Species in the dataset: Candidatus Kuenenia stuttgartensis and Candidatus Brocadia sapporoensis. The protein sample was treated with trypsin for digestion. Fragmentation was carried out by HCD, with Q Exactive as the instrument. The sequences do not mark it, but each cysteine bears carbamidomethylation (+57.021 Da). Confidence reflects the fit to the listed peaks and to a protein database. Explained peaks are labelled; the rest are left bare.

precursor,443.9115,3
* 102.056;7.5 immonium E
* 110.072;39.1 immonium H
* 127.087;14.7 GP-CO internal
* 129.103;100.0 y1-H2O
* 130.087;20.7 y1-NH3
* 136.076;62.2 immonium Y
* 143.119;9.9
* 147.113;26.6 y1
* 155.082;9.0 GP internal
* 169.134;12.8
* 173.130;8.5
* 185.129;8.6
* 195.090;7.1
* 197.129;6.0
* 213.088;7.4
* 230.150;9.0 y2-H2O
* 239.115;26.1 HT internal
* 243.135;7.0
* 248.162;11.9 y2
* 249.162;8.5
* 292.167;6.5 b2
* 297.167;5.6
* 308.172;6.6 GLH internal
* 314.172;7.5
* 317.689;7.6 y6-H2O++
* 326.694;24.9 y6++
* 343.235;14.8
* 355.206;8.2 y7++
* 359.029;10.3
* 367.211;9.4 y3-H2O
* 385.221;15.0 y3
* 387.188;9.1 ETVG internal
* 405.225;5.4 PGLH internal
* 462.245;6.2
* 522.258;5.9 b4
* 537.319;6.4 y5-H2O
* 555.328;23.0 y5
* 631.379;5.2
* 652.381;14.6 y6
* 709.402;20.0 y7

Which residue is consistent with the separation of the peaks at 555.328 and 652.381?
The gap equals 97.053 and corresponds to proline (P), which has a residue mass of 97.053.

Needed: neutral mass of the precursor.
In daltons, 1328.713, from (m/z − 1.00728) × 3.

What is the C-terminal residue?
K = lysine.

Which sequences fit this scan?
YKETVGPGLHTK
Confidence: 0.99
Lower-ranked matches: n/a

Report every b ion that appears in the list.
b2 and b4.

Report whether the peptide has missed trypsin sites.
Missed sites: 1, after K2.

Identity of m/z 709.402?
The peak at m/z 709.402 is y7: the last 7 residues (GPGLHTK), charge 1+.